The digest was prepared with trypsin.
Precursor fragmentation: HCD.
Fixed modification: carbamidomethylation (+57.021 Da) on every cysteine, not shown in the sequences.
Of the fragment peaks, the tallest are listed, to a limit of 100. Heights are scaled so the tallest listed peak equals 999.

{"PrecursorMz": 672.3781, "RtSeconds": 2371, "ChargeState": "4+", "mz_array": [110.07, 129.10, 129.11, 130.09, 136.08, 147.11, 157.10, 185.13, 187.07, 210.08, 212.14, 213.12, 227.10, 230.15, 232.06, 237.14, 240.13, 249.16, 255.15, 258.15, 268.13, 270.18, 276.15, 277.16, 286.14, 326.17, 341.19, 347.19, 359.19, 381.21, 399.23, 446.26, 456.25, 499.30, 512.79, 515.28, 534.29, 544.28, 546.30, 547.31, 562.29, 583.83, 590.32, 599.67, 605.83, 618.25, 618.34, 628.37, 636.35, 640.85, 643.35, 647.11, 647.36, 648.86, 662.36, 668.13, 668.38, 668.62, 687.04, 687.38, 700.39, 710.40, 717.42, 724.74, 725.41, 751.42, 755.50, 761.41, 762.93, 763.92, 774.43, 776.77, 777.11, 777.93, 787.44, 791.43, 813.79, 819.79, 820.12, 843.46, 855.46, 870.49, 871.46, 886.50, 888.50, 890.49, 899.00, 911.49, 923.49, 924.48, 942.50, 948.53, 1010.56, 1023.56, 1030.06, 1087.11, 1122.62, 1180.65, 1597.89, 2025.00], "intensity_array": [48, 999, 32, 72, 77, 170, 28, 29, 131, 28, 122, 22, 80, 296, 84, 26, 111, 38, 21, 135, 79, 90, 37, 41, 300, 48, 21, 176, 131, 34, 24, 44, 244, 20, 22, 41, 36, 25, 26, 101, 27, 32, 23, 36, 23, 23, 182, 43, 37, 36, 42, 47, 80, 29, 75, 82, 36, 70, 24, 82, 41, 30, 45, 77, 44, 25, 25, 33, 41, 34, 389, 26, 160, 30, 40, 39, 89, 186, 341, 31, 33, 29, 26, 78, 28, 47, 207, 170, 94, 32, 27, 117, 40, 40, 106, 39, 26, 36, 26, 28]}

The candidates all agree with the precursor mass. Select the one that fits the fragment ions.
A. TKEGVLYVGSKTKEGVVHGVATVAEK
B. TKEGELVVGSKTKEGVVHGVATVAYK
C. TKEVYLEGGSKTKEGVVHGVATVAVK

The answer is A.

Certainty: 99%
Peak labels: 147.11 = y1+, 276.15 = y2+, 347.19 = y3+, 446.26 = y4+, 547.31 = y5+, 618.34 = y6+, 717.42 = y7+, 774.43 = y8+, 911.49 = y9+, 456.25 = y9++, 1010.56 = y10+, 583.83 = y12++, 762.93 = y15++, 870.49 = y17++, 899.00 = y18++, 599.67 = y18+++, 948.53 = y19++, 1030.06 = y20++, 687.04 = y20+++, 724.74 = y21+++, 776.77 = y23+++, 819.79 = y24+++, 647.11 = y25++++, 230.15 = b2+, 359.19 = b3+, 515.28 = b5+, 258.15 = b5++, 628.37 = b6+, 791.43 = b7+, 890.49 = b8+, 888.50 = b17++, 129.10 = y1-H2O+, 130.09 = y1-NH3+, 700.39 = y7-NH3+, 212.14 = b2-H2O+, 213.12 = b2-NH3+, 341.19 = b3-H2O+, 668.13 = precursor-NH3++++, 157.10 = int(GV), 187.07 = int(EG), 237.14 = int(VH), 249.16 = int(LY-CO), 268.13 = int(EGV-H2O), 270.18 = int(GVL), 277.16 = int(LY), 286.14 = int(EGV), 399.23 = int(EGVL), 110.07 = immonium H, 136.08 = immonium Y, 647.36 = y25++++ 13C, 668.38 = precursor-NH3++++ 13C, 820.12 = y24+++ 13C